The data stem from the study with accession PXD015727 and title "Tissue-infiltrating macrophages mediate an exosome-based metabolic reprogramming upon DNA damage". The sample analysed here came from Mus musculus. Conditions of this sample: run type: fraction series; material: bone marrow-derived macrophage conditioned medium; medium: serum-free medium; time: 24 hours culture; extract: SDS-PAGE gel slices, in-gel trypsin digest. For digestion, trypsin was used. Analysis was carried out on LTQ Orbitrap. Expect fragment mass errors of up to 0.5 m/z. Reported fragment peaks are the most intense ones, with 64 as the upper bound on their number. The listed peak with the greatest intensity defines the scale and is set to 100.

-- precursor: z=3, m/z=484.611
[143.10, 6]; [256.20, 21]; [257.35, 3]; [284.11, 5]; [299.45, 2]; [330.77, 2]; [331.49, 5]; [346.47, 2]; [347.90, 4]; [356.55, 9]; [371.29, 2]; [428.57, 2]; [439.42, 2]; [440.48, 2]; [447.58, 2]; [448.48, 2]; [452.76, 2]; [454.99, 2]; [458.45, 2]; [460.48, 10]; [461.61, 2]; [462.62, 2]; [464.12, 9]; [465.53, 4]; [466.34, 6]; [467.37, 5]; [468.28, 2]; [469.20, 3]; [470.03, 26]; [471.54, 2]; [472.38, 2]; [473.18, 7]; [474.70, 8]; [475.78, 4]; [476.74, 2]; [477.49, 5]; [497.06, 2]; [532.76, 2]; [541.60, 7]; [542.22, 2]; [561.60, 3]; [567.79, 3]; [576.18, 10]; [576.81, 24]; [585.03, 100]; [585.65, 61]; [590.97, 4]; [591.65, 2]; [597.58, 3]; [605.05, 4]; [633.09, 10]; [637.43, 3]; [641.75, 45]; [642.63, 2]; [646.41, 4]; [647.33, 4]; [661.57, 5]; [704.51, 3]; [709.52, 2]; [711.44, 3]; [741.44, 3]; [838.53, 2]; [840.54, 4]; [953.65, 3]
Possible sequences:
1) (+57.02)-IISKIENHEGVR, 0.80
Neutral mass: 1450.811 Da
Peaks accounted for:
a2 or y2-H2O 256.20
y3 331.49
y6^2+ 356.55
y4 460.48
y4 iso1 461.61
y8^2+ 477.49
y9^2+ 541.60
b9^2+ 561.60
y10-H2O^2+ 576.18
y10^2+ 585.03
y5 597.58
y11^2+ 641.75
y6 711.44
y7 840.54
y8 953.65